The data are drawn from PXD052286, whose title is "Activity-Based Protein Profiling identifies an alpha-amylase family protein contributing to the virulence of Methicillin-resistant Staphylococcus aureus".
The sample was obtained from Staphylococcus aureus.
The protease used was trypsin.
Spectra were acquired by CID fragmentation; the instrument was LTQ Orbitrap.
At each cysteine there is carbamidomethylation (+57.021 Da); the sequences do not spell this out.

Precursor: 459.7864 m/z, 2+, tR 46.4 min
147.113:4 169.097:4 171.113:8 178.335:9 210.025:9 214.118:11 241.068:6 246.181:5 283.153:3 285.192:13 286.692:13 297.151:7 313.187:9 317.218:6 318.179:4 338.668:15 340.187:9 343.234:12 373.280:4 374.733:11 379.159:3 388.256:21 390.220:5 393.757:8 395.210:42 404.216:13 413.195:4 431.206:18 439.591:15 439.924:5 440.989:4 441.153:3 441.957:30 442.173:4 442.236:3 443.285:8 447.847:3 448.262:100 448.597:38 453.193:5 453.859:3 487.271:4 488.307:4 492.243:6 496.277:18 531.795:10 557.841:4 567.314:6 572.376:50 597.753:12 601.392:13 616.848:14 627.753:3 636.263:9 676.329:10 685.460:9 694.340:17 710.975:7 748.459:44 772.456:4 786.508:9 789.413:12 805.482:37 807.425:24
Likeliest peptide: IGFIDLLK
Conf.: 99%
Mods: none; Molecular formula: C45H75N9O11; Mass error: -0.4 ppm; Share of listed intensity explained: 16%; Bond coverage: 6 of 7; Neutral mass: 917.558 Da; Stretches of unproven order: none
Fragment ions:
147.113 → y(1)
373.280 → y(3)
488.307 → y(4)
601.392 → y(5)
748.459 → y(6)
374.733 → y(6)^2
805.482 → y(7)
171.113 → b(2)
318.179 → b(3)
772.456 → b(7)